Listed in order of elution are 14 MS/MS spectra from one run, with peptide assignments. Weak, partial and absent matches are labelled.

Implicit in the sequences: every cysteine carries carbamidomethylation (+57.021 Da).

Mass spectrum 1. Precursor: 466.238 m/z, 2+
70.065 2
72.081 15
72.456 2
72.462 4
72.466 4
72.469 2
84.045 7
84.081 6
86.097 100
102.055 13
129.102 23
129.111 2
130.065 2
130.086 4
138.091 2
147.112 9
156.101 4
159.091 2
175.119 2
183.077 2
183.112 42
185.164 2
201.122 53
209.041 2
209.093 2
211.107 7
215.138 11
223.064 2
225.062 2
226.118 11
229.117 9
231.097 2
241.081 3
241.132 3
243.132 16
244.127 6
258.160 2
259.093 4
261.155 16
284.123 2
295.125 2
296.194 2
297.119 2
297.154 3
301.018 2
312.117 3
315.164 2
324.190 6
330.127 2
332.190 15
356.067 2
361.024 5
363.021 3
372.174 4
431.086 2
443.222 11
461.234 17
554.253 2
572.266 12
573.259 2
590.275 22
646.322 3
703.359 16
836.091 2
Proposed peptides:
#1 EVLEEANK (99%)
Modifications: none
Molecular formula: C39H66N10O16
Share of listed intensity explained: 76%
Measured neutral mass: 930.461 Da
Residues the ladder does not order: E1-V2
Fragment assignments:
147.112	y(1)
261.155	y(2)
332.190	y(3)
461.234	y(4)
590.275	y(5)
703.359	y(6)
229.117	b(2)
129.102	y(1)-H2O
130.086	y(1)-NH3
244.127	y(2)-NH3
315.164	y(3)-NH3
443.222	y(4)-H2O
572.266	y(5)-H2O
211.107	b(2)-H2O
324.190	b(3)-H2O
102.055	a(1)
201.122	a(2)
215.138	internal-LE-CO
231.097	internal-EE-CO
241.081	internal-EE-H2O
243.132	internal-LE
259.093	internal-EE
312.117	internal-EEA-H2O
330.127	internal-EEA
372.174	internal-LEE
72.081	V immonium
84.045	E-H2O immonium
84.081	K-NH3 immonium
86.097	L/I immonium

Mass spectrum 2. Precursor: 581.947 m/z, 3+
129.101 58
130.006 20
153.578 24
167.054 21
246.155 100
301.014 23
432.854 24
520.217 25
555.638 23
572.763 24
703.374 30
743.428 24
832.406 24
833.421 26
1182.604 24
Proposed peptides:
#1 KEEMGVTHETQLDAR (60%)
#2 anything else (40%)
Measured neutral mass: 1742.819 Da
Fragment assignments:
246.155	y(2)
703.374	y(6)
832.406	y(7)

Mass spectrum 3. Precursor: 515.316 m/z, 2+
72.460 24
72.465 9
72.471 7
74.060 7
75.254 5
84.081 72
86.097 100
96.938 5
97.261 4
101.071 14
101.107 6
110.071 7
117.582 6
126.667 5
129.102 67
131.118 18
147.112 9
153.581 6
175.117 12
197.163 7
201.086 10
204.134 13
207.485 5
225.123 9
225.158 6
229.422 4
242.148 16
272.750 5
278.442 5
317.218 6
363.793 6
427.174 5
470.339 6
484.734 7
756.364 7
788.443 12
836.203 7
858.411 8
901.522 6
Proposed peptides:
#1 KLLQETLGK (99%)
Modifications: none
Molecular formula: C46H84N12O14
Share of listed intensity explained: 60%
Measured neutral mass: 1028.617 Da
Residues the ladder does not order: L3-T6
Fragment assignments:
147.112	y(1)
204.134	y(2)
317.218	y(3)
788.443	y(7)
901.522	y(8)
129.102	y(1)-H2O
225.158	b(2)-NH3
101.107	a(1)
74.060	T immonium
84.081	K-NH3 immonium
86.097	L/I immonium
101.071	Q immonium

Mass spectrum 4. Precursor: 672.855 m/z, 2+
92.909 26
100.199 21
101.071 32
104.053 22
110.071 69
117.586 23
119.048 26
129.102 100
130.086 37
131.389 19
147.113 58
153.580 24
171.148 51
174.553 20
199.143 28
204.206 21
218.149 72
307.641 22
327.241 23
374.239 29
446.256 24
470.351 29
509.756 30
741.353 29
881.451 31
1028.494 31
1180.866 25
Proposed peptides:
#1 VVQHYNVMGVAK (99%)
Modifications: none
Molecular formula: C60H97N17O16S
Share of listed intensity explained: 64%
Measured neutral mass: 1343.695 Da
Residues the ladder does not order: Y5-M8
Fragment assignments:
147.113	y(1)
218.149	y(2)
374.239	y(4)
881.451	y(8)
509.756	y(9)++
199.143	b(2)
1028.494	b(9)
129.102	y(1)-H2O
130.086	y(1)-NH3
171.148	a(2)
101.071	Q immonium
104.053	M immonium
110.071	H immonium

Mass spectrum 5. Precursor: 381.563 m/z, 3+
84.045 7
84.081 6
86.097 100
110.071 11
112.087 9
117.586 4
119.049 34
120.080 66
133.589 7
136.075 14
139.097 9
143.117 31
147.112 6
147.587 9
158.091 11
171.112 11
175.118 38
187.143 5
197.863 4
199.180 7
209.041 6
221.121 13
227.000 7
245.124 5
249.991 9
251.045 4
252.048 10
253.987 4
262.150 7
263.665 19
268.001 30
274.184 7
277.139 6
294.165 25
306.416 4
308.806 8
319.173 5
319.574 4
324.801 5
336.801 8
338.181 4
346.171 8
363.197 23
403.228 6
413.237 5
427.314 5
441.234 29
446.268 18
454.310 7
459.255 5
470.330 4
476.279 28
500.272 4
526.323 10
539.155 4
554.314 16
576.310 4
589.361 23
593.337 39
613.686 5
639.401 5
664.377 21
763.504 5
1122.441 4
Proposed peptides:
#1 RHFILLTSR (99%)
Modifications: none
Molecular formula: C52H87N17O12
Share of listed intensity explained: 52%
Measured neutral mass: 1141.667 Da
Residues the ladder does not order: R1-H2
Fragment assignments:
175.118	y(1)
262.150	y(2)
363.197	y(3)
476.279	y(4)
589.361	y(5)
294.165	b(2)
147.587	b(2)++
441.234	b(3)
221.121	b(3)++
554.314	b(4)
158.091	y(1)-NH3
245.124	y(2)-NH3
346.171	y(3)-NH3
459.255	y(4)-NH3
277.139	b(2)-NH3
413.237	a(3)
526.323	a(4)
86.097	L/I immonium
110.071	H immonium
112.087	R-NH3 immonium
120.080	F immonium

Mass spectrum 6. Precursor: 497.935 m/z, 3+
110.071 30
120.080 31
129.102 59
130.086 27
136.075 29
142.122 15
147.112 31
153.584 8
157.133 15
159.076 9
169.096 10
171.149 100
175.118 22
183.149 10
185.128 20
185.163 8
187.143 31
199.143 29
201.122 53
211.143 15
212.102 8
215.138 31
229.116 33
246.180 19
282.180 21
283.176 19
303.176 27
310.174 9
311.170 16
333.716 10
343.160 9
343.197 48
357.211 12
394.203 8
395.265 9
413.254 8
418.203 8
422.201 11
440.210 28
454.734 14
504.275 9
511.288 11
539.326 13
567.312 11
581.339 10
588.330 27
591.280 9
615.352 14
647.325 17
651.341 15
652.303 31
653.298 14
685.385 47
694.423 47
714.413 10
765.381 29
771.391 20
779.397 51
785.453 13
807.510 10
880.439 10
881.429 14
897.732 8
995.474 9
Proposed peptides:
#1 VVLANSHGFIGSYK (90%)
Modifications: none
Molecular formula: C69H106N18O19
Share of listed intensity explained: 31%
Measured neutral mass: 1490.783 Da
Residues the ladder does not order: L3-N5, G8-F9, I10-S12
Fragment assignments:
147.112	y(1)
310.174	y(2)
567.312	y(5)
771.391	y(7)
454.734	y(8)++
995.474	y(9)
647.325	y(12)++
199.143	b(2)
129.102	y(1)-H2O
130.086	y(1)-NH3
171.149	a(2)
110.071	H immonium
120.080	F immonium
136.075	Y immonium
Likely interfering peptide: LTGAFSLER (2+), giving y(1) 175.118, b(2) 215.138, b(4) 343.197, y(4) 504.275, y(5) 651.341, y(7) 779.397

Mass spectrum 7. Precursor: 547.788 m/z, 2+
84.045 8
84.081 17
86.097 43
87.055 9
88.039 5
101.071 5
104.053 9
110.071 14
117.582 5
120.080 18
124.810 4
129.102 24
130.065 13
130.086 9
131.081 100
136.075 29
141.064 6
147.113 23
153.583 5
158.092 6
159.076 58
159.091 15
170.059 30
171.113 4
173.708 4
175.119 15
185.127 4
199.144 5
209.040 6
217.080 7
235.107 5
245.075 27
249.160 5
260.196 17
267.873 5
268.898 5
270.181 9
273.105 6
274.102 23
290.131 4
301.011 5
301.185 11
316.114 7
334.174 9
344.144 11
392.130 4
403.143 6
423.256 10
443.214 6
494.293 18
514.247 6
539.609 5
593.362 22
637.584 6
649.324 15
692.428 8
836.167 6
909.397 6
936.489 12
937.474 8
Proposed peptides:
#1 SADEVVAYLK (99%)
Modifications: none
Molecular formula: C49H79N11O17
Share of listed intensity explained: 67%
Measured neutral mass: 1093.561 Da
Residues the ladder does not order: S1-A2
Fragment assignments:
147.113	y(1)
260.196	y(2)
423.256	y(3)
494.293	y(4)
593.362	y(5)
692.428	y(6)
936.489	y(8)
159.076	b(2)
274.102	b(3)
403.143	b(4)
129.102	y(1)-H2O
130.086	y(1)-NH3
141.064	b(2)-H2O
131.081	a(2)
171.113	internal-VA
199.144	internal-VV
217.080	internal-DE-CO
235.107	internal-AY
245.075	internal-DE
270.181	internal-VVA
316.114	internal-ADE
334.174	internal-VAY
344.144	internal-DEV
443.214	internal-DEVV
84.045	E-H2O immonium
84.081	K-NH3 immonium
86.097	L/I immonium
88.039	D immonium
136.075	Y immonium

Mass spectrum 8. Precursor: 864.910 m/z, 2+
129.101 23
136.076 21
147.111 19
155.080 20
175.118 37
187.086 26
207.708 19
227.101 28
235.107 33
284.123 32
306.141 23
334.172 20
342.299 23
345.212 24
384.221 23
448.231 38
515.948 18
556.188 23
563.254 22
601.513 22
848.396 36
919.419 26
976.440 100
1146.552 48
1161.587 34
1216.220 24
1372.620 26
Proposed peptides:
#1 VAEGPEGLGAAVDDLCR (90%)
Modifications: only the fixed ones
Molecular formula: C71H117N21O27S
Share of listed intensity explained: 43%
Measured neutral mass: 1727.805 Da
Residues the ladder does not order: V1-E6, G7-L8, A11-D13, L15-C16
Fragment assignments:
175.118	y(1)
448.231	y(3)
563.254	y(4)
848.396	y(7)
919.419	y(8)
976.440	y(9)
1146.552	y(11)
284.123	internal-EGP

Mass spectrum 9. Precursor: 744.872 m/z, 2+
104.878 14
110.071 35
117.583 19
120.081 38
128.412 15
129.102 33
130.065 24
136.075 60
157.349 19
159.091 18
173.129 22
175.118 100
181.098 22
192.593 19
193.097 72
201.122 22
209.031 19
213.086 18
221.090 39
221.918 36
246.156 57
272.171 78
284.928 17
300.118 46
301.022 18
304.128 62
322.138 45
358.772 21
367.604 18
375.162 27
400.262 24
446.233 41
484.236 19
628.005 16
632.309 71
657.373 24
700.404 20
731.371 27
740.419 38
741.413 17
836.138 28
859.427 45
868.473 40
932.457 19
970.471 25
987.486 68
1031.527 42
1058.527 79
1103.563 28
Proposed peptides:
#1 ETSLAQQVWAEAR (99%)
Modifications: none
Molecular formula: C64H101N19O22
Share of listed intensity explained: 36%
Measured neutral mass: 1487.729 Da
Residues the ladder does not order: E1-L4, A10-E11
Fragment assignments:
175.118	y(1)
246.156	y(2)
446.233	y(4)
632.309	y(5)
731.371	y(6)
859.427	y(7)
987.486	y(8)
1058.527	y(9)
970.471	y(8)-NH3
213.086	b(2)-H2O
300.118	b(3)-H2O
484.236	b(5)-H2O
159.091	W immonium

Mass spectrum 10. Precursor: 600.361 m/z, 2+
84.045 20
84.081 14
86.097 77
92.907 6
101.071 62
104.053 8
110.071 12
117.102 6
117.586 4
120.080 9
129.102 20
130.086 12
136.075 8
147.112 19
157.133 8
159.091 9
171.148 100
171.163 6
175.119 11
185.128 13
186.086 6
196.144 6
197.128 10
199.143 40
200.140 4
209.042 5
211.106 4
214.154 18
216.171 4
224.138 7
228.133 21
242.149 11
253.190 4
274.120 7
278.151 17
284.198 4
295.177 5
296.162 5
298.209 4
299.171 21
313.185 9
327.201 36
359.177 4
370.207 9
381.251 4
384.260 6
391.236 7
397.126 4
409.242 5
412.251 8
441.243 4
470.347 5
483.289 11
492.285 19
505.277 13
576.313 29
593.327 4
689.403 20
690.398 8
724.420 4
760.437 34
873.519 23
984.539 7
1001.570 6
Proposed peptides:
#1 VVQLALANLMK (99%)
Modifications: none
Molecular formula: C54H98N14O14S
Share of listed intensity explained: 77%
Measured neutral mass: 1198.707 Da
Residues the ladder does not order: none
Fragment assignments:
147.112	y(1)
278.151	y(2)
391.236	y(3)
505.277	y(4)
576.313	y(5)
689.403	y(6)
760.437	y(7)
873.519	y(8)
1001.570	y(9)
199.143	b(2)
327.201	b(3)
129.102	y(1)-H2O
130.086	y(1)-NH3
984.539	y(9)-NH3
171.148	a(2)
157.133	internal-LA-CO
185.128	internal-LA
186.086	internal-AN
200.140	internal-VQ-CO
214.154	internal-QL-CO
228.133	internal-VQ
242.149	internal-QL
298.209	internal-LAL
299.171	internal-LAN
313.185	internal-QLA
370.207	internal-ALAN
412.251	internal-VQLA
84.045	Q-NH3 immonium
84.081	K-NH3 immonium
86.097	L/I immonium
101.071	Q immonium
104.053	M immonium

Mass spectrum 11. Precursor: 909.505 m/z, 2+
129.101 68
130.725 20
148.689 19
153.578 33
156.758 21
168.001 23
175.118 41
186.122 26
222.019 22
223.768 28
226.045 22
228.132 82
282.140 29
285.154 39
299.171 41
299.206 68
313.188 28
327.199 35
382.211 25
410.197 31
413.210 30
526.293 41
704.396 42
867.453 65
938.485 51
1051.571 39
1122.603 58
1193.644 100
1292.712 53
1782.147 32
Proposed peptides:
#1 LGGVQAVAALAYGTNTIAK (99%)
Modifications: none
Molecular formula: C81H136N22O25
Share of listed intensity explained: 64%
Measured neutral mass: 1816.995 Da
Residues the ladder does not order: L1-G3, Q5-A6, G13-K19
Fragment assignments:
704.396	y(7)
867.453	y(8)
938.485	y(9)
1051.571	y(10)
1122.603	y(11)
1193.644	y(12)
1292.712	y(13)
228.132	b(3)
327.199	b(4)
526.293	b(6)
129.101	y(1)-H2O
299.206	a(4)
285.154	internal-GVQ
299.171	internal-VQA

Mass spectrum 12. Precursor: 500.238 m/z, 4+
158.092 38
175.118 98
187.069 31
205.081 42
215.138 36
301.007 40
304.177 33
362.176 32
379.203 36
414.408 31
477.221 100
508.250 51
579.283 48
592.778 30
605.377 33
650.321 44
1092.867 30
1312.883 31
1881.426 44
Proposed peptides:
#1 FRHPDWNFTFAAEFGR (90%)
Modifications: none
Molecular formula: C95H124N26O23
Share of listed intensity explained: 58%
Measured neutral mass: 1996.923 Da
Residues the ladder does not order: F1-R2, H3-N7, F8-F10, F14-G15
Fragment assignments:
175.118	y(1)
379.203	y(3)
508.250	y(4)
579.283	y(5)
650.321	y(6)
304.177	b(2)
477.221	b(7)++
158.092	y(1)-NH3
362.176	y(3)-NH3

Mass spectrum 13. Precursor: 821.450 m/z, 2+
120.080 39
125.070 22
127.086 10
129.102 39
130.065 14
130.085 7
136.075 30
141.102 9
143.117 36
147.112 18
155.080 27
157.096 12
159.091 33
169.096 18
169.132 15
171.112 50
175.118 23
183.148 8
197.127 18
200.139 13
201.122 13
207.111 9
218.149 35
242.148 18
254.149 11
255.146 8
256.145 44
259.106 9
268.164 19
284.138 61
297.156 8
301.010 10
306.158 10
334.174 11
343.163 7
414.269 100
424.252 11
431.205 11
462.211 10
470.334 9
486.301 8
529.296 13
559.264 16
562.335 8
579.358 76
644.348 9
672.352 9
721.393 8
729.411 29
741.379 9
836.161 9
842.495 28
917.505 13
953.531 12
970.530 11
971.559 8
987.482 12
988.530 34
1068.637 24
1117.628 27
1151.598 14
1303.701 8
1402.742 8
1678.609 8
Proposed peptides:
#1 AVAPWFQLSIDPVAK (99%)
Modifications: none
Molecular formula: C79H120N18O20
Share of listed intensity explained: 47%
Measured neutral mass: 1640.885 Da
Residues the ladder does not order: A1-V2, S9-I10, P12-V13
Fragment assignments:
147.112	y(1)
218.149	y(2)
414.269	y(4)
529.296	y(5)
729.411	y(7)
842.495	y(8)
1117.628	y(10)
1303.701	y(11)
171.112	b(2)
242.148	b(3)
672.352	b(6)
129.102	y(1)-H2O
130.085	y(1)-NH3
200.139	y(2)-H2O
201.122	y(2)-NH3
953.531	y(9)-NH3
143.117	a(2)
644.348	a(6)
268.164	internal-VAP
431.205	internal-PWF
462.211	internal-WFQ
559.264	internal-PWFQ
120.080	F immonium
159.091	W immonium

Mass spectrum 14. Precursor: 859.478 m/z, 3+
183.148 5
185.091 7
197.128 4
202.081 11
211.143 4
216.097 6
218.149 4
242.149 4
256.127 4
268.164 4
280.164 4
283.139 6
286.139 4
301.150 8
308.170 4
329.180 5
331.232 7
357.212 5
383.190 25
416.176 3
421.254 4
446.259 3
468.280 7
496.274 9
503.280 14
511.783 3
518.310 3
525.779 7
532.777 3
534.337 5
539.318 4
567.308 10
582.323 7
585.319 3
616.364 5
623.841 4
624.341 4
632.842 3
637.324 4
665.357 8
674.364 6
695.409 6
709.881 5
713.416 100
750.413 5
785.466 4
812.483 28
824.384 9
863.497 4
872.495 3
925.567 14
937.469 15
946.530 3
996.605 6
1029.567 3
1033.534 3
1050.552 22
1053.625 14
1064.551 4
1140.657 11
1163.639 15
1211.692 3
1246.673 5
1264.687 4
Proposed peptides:
#1 NSVDTIGHILLTTASGALVPLGDLAK (99%)
Modifications: none
Molecular formula: C114H194N30O37
Share of listed intensity explained: 85%
Measured neutral mass: 2575.412 Da
Residues the ladder does not order: N1-S2, T5-H8, A25-K26
Fragment assignments:
218.149	y(2)
331.232	y(3)
446.259	y(4)
503.280	y(5)
616.364	y(6)
713.416	y(7)
357.212	y(7)++
812.483	y(8)
925.567	y(9)
996.605	y(10)
1053.625	y(11)
1140.657	y(12)
1211.692	y(13)
202.081	b(2)
301.150	b(3)
416.176	b(4)
824.384	b(8)
937.469	b(9)
1050.552	b(10)
525.779	b(10)++
1163.639	b(11)
582.323	b(11)++
1264.687	b(12)
632.842	b(12)++
695.409	y(7)-H2O
518.310	y(11)-H2O++
283.139	b(3)-H2O
1033.534	b(10)-NH3
1246.673	b(12)-H2O
623.841	b(12)-H2O++
674.364	b(13)-H2O++
709.881	b(14)-H2O++
183.148	internal-PL-CO
197.128	internal-VP
211.143	internal-PL
216.097	internal-ASG
242.149	internal-GAL
268.164	internal-PLG
286.139	internal-LGD
308.170	internal-IGH
329.180	internal-SGAL
383.190	internal-PLGD
421.254	internal-IGHI
496.274	internal-PLGDL
567.308	internal-PLGDLA
624.341	b(12)-H2O++ isotope

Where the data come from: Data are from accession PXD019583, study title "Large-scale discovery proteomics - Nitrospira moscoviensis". This one is from Nitrospira moscoviensis. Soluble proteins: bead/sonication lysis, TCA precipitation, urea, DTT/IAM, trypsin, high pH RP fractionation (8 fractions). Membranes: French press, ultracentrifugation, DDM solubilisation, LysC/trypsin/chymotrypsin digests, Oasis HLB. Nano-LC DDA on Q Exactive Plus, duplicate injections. The sample: run type: fraction series; strain: M-1; genome: NZ_CP011801.1; material: cells; medium: NOB mineral salts medium with nitrite; setting: membrane bioreactor, steady state; extract: soluble protein fraction, high pH reversed-phase fractionated; fraction: high pH fraction 8. Peptides were produced with trypsin as the protease.